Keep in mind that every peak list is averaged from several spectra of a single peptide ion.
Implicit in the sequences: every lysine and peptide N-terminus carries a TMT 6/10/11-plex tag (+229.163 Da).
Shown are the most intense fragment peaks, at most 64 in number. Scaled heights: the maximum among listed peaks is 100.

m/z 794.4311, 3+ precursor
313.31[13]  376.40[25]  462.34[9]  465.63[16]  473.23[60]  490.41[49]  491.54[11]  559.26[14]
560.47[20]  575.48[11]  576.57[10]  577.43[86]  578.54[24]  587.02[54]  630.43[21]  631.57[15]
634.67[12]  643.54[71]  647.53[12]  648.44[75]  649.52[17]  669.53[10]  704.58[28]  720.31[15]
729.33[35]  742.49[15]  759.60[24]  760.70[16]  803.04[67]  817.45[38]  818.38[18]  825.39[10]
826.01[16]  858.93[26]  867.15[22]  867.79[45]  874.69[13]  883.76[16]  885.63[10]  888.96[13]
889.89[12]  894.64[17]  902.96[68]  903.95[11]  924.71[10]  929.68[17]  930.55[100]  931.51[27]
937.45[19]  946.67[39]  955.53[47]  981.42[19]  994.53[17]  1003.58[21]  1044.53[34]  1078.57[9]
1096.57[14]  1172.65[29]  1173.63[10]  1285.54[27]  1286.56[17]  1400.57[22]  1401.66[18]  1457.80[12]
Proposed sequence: TMLELLNQLDGFEASNK
Estimated confidence: secure
Alternatives: none close
Molecular formula: C99[13C]8H175N23[15N]2O33S
Calculated monoisotopic mass: 2380.2714 Da
Intensity explained: 70%
Bonds covered: 14 of 16
Matched peaks: 376.40 y1, 462.34 b2, 490.41 y2, 491.54 y2 13C, 559.26 y3-18, 575.48 b3, 577.43 y3, 578.54 y3 13C, 587.02 b8^2, 630.43 y4-18, 643.54 b9^2, 648.44 y4, 649.52 y4 13C, 669.53 y10^2, 729.33 b11^2, 803.04 b12^2, 817.45 b5, 818.38 b5 13C, 867.79 b13^2, 902.96 b14^2, 924.71 y6, 930.55 b6, 931.51 b6 13C, 937.45 b15-18^2, 946.67 b15^2, 981.42 y7, 994.53 b16-18^2, 1003.58 b16^2, 1044.53 b7, 1096.57 y8, 1172.65 b8, 1173.63 b8 13C, 1285.54 b9, 1286.56 b9 13C, 1400.57 b10, 1401.66 b10 13C, 1457.80 b11

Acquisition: This one is from Zea mays. The fragmentation method was CID. Low-resolution MS/MS; allow 0.5 m/z on fragment masses.